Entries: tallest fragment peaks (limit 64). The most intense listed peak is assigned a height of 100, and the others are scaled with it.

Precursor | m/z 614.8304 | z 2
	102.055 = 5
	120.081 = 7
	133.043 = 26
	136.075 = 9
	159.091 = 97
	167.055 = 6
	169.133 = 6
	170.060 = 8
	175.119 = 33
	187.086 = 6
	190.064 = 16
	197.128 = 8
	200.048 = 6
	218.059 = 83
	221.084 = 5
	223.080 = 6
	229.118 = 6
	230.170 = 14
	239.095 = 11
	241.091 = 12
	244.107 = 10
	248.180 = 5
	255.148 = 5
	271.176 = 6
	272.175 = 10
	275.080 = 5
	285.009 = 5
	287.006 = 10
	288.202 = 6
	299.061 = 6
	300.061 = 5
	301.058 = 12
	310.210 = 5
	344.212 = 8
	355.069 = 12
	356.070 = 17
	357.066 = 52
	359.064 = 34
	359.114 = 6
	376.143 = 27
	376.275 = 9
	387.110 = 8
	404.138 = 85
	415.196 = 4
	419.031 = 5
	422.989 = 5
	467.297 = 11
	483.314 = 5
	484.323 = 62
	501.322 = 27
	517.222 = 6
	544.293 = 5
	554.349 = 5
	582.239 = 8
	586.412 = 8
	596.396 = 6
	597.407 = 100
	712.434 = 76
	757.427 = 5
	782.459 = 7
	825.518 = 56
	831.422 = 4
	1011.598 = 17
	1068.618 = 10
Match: C[Carbamidomethyl]GWLDLPVLR
Assignment confidence: confident
Molecular formula: C56H89N15O14S; Share of listed intensity explained: 66%; Bonds covered: 8 of 9; Source protein: Adenylosuccinate synthetase (purA, A0ABX6NJT5); Protein positions: 309-318
Fragment assignments: 133.043 = a1 | 159.091 = immonium W | 169.133 = internal-PV-CO | 175.119 = y1 | 190.064 = a2 | 197.128 = internal-PV | 200.048 = b2-H2O | 218.059 = b2 | 229.118 = internal-LD | 244.107 = internal-GW | 271.176 = y2-NH3 | 288.202 = y2 | 310.210 = internal-LPV | 376.143 = a3 | 404.138 = b3 | 415.196 = internal-WLD | 467.297 = y4-NH3 | 484.323 = y4 | 517.222 = b4 | 597.407 = y5 | 712.434 = y6 | 825.518 = y7 | 1011.598 = y8 | 1068.618 = y9

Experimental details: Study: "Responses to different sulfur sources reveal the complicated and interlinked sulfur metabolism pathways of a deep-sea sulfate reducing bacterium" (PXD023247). The specimen is from Oceanidesulfovibrio marinus. Recorded for this sample: run type: fraction series; strain: CS1; material: cells. The peptides result from digestion with trypsin. Instrument: Q Exactive Plus; fragmentation: HCD.